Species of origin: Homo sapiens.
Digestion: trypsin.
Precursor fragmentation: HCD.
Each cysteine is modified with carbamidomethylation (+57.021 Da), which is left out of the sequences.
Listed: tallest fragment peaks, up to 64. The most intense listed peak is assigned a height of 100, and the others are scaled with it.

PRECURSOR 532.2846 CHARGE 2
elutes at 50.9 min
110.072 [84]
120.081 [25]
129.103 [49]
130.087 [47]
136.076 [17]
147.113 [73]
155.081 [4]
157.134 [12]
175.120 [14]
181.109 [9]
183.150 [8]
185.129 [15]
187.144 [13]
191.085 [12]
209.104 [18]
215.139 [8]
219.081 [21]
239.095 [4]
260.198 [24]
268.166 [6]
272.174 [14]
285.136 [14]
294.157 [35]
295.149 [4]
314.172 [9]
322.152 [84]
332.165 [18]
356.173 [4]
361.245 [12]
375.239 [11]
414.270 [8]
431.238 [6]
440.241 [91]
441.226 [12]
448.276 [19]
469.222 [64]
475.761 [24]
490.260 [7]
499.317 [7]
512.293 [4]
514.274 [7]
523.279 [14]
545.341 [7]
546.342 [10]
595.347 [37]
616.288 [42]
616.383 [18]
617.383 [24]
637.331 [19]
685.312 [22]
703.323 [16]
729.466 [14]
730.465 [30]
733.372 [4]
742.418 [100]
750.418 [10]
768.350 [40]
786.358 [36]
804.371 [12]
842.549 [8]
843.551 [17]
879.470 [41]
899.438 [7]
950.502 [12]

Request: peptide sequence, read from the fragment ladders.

Precursor at m/z 532.2846 and 2+, hence neutral mass 1062.555 Da.

y fragments, read from the C-terminus, starting with one water and one proton (19.018):
y1 147.113: +128.095 = K
y2 260.198: +113.085 = L/I
y3 361.245: +101.047 = T
y4 448.276: +87.031 = S
y5 595.347: +147.071 = F
y6 742.418: +147.071 = F
y7 879.470: +137.052 = H
Final y -> MH+: 184.09 = a gap that could be P + S

b series, read from the N-terminus, beginning at a proton (1.007):
b? 322.152: +321.145 = residues not identified by this step
b? 469.222: +147.070 = F
b? 616.288: +147.066 = F
b? 703.323: +87.035 = S
b? 804.371: +101.048 = T
Last b ion to whole peptide (MH+, less water): 241.18 = a gap that could be K + L/I

Together the steps give (184.09 Da)HFFSTLK, with each open stretch written as its mass. Mass does not tell L from I, so L stands for either.

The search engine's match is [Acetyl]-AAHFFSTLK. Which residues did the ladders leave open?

Gap 184.09 -> [Acetyl]-AA (184.085)
The whole peptide comes to 1062.550 Da, against 1062.555 measured.

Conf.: 99%
Peak assignments:
- Imm-H, 110.072
- Imm-F, 120.081
- y1-H2O, 129.103
- y1-NH3, 130.087
- y1, 147.113
- internal AH-CO, 181.109
- internal TL-CO, 187.144
- internal AH, 209.104
- internal TL, 215.139
- y2, 260.198
- internal HF, 285.136
- a3, 294.157
- b3, 322.152
- internal AHF, 356.173
- y3, 361.245
- y7-H2O++, 431.238
- y7++, 440.241
- a4, 441.226
- y4, 448.276
- b4, 469.222
- y8++, 475.761
- parent-H2O++, 523.279
- y5, 595.347
- b5, 616.288
- b6-H2O, 685.312
- b6, 703.323
- y6, 742.418
- b7-H2O, 786.358
- b7, 804.371
- y7, 879.470
- b8-H2O, 899.438